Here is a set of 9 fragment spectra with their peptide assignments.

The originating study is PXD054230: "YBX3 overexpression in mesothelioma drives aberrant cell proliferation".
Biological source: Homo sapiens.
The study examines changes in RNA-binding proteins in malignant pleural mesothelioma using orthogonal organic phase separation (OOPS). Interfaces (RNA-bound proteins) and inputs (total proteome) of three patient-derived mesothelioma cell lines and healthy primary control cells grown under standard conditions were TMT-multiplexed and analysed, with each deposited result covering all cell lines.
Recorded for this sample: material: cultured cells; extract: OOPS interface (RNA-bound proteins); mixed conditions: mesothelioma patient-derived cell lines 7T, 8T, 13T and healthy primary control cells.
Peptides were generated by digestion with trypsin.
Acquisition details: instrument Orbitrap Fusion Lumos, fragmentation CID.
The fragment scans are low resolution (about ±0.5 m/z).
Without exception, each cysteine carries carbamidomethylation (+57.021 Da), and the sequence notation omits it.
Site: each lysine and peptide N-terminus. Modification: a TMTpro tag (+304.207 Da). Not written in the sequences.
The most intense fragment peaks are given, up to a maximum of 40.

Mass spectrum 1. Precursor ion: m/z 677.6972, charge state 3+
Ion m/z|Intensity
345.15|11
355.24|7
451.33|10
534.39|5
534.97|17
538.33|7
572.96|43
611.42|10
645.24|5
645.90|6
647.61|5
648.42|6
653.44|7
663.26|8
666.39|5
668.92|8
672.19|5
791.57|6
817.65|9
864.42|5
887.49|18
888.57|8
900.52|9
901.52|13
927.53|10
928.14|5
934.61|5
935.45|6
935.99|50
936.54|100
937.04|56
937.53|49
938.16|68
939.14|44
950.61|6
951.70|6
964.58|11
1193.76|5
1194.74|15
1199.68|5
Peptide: GSPRPTEDLYCK - 0.90
Modified residues: only the fixed ones | Source protein: Laminin subunit alpha-5 (LAMA5, O15230) | Measured neutral mass: 2030.070 Da | Residues the ladder does not order: G1-T6, E7-D8, L9-Y10
Annotation:
- 451.33: y1
- 611.42: y2
- 887.49: y4
- 900.52: b6
- 572.96: b8 2+
- 888.57: y4 M+1

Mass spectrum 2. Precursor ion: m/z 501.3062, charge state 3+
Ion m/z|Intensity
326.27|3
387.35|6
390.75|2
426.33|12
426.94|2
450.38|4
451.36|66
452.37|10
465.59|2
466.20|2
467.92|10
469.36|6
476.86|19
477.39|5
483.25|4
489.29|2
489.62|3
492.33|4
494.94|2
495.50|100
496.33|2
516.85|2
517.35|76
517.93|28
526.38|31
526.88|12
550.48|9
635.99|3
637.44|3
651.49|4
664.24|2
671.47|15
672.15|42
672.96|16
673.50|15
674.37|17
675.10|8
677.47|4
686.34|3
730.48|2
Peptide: TSSSLATVK - 0.90
Modified residues: only the fixed ones | Measured neutral mass: 1500.897 Da | Residues the ladder does not order: T1-A6
Annotation:
- 451.36: y1
- 550.48: y2
- 651.49: y3
- 426.33: b6 2+
- 476.86: b7 2+
- 526.38: b8 2+
- 467.92: b7-H2O 2+
- 517.35: b8-H2O 2+
- 495.50: precursor-H2O 3+
- 452.37: y1 M+1

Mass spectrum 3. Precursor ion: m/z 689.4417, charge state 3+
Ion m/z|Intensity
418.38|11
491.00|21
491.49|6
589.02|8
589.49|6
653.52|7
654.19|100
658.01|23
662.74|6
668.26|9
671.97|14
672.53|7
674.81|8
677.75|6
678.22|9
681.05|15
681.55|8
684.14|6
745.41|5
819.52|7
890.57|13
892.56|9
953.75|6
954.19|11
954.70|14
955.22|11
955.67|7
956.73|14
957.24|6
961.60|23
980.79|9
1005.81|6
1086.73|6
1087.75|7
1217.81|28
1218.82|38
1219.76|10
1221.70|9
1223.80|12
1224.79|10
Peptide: GTGIVSAPVPKK - 0.90
Modified residues: only the fixed ones | Source protein: Small ribosomal subunit protein uS5 (RPS2, P15880) | Measured neutral mass: 2065.303 Da | Residues the ladder does not order: G1-V5, P8-V9, P10-K12
Annotation:
- 980.79: y3
- 491.00: y3 2+
- 589.02: y5 2+
- 668.26: y7 2+
- 819.52: b6
- 890.57: b7
- 1086.73: b9

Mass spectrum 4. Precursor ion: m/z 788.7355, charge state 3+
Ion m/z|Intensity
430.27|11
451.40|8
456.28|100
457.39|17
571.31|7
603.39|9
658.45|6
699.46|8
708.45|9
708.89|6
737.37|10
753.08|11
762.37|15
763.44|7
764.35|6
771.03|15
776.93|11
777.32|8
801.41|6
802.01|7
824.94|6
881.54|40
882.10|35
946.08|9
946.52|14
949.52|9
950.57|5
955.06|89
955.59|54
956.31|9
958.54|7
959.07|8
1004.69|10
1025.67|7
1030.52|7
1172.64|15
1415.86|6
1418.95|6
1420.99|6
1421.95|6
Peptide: SASSTSSLFSSSSQLFPPSR - 0.90
Modified residues: only the fixed ones | Source protein: Pumilio homolog 2 (PUM2, Q8TB72) | Measured neutral mass: 2363.185 Da | Residues the ladder does not order: S1-L8, S10-Q14, P17-R20
Annotation:
- 456.28: y4
- 603.39: y5
- 1025.67: b8
- 1172.64: b9
- 824.94: b14 2+
- 881.54: b15 2+
- 955.06: b16 2+
- 699.46: y6-NH3
- 1415.86: b12-H2O
- 708.45: b12-H2O 2+
- 946.08: b16-H2O 2+
- 457.39: y4 M+1

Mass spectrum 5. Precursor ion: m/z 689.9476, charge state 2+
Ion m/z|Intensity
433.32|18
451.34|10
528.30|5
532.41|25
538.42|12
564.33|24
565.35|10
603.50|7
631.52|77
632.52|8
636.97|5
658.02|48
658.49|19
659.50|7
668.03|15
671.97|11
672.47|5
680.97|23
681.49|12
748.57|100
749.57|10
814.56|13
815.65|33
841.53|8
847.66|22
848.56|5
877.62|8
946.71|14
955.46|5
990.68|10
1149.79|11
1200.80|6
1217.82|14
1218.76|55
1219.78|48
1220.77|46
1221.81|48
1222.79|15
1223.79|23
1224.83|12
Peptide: QVVPISK - 0.95
Modified residues: only the fixed ones | Source protein: Ribosomal RNA processing protein 36 homolog (RRP36, Q96EU6) | Measured neutral mass: 1377.881 Da | Residues the ladder does not order: P4-I5
Annotation:
- 451.34: y1
- 538.42: y2
- 748.57: y4
- 847.66: y5
- 946.71: y6
- 433.32: b1
- 532.41: b2
- 631.52: b3
- 841.53: b5
- 603.50: a3
- 680.97: precursor-H2O 2+
- 632.52: b3 M+1
- 749.57: y4 M+1
- 848.56: y5 M+1

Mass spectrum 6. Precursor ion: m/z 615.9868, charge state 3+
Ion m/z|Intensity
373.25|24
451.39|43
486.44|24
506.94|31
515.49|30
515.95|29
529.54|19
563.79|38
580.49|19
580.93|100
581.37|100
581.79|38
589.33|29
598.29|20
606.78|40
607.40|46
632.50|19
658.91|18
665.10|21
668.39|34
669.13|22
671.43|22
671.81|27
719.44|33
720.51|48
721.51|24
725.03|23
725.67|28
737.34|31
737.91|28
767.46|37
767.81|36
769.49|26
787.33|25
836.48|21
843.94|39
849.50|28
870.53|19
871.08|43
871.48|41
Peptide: EAGQCFESFLVVR - 0.90
Modified residues: only the fixed ones | Source protein: Helicase MOV-10 (MOV10, Q9HCE1) | Measured neutral mass: 1844.939 Da | Residues the ladder does not order: E1-A2, G3-F6
Annotation:
- 373.25: y3
- 486.44: y4
- 720.51: y6
- 849.50: y7
- 671.43: y11 2+
- 563.79: b7 2+
- 607.40: b8 2+
- 737.34: b10 2+
- 787.33: b11 2+
- 836.48: b12 2+
- 598.29: b8-H2O 2+
- 721.51: y6 M+1

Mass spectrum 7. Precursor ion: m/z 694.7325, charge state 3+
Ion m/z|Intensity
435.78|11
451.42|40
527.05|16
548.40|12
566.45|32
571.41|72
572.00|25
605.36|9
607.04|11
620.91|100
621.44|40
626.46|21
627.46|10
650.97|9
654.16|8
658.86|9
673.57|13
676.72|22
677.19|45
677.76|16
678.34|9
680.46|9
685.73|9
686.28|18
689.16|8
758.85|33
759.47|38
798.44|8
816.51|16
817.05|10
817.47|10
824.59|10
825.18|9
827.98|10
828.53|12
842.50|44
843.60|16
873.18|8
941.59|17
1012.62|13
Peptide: LAHPFSLAVFEDK - 0.99
Modified residues: only the fixed ones | Source protein: Low-density lipoprotein receptor (LDLR, P01130) | Measured neutral mass: 2081.176 Da | Residues the ladder does not order: L1-H3, S6-L7, F10-E11
Annotation:
- 451.42: y1
- 566.45: y2
- 842.50: y4
- 941.59: y5
- 1012.62: y6
- 607.04: y8 2+
- 680.46: y9 2+
- 626.46: b3
- 435.78: b5 2+
- 571.41: b8 2+
- 620.91: b9 2+
- 758.85: b11 2+
- 816.51: b12 2+
- 548.40: y2-H2O
- 527.05: b7-H2O 2+
- 627.46: b3 M+1
- 843.60: y4 M+1

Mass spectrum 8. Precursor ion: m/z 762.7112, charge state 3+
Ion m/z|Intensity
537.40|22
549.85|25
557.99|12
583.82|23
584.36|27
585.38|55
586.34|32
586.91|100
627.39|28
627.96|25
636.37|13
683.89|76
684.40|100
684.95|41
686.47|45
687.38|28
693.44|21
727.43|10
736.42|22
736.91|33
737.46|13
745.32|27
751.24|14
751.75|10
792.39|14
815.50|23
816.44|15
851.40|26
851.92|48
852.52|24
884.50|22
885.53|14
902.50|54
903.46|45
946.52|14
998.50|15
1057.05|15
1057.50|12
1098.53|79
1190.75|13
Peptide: ADMDQFTASISETPVDVR - 0.90
Modified residues: only the fixed ones | Source protein: Amyloid beta precursor like protein 2 (APLP2, Q06481) | Measured neutral mass: 2285.112 Da | Residues the ladder does not order: A1-S9, P14-R18
Annotation:
- 585.38: y5
- 686.47: y6
- 815.50: y7
- 902.50: y8
- 636.37: b9 2+
- 736.42: b11 2+
- 851.40: b13 2+
- 884.50: y8-H2O
- 627.39: b9-H2O 2+
- 683.89: b10-H2O 2+
- 727.43: b11-H2O 2+
- 816.44: y7 M+1
- 885.53: y8-H2O M+1

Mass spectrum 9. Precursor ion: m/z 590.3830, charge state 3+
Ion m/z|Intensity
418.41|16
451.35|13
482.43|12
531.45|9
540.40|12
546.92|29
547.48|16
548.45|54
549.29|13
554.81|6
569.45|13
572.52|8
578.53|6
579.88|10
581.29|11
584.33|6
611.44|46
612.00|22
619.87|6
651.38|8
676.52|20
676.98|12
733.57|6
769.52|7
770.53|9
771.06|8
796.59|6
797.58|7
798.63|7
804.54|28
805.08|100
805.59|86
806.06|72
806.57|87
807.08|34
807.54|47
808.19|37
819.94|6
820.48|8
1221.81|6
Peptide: ILKEEPK - 0.99
Modified residues: only the fixed ones | Source protein: Ataxin-2-like protein (ATXN2L, Q8WWM7) | Measured neutral mass: 1768.127 Da | Residues the ladder does not order: none
Annotation:
- 451.35: y1
- 548.45: y2
- 806.57: y4
- 619.87: y5 2+
- 676.52: y6 2+
- 418.41: b1
- 531.45: b2
- 482.43: b3 2+
- 546.92: b4 2+
- 1221.81: b5
- 611.44: b5 2+
- 549.29: y2 M+1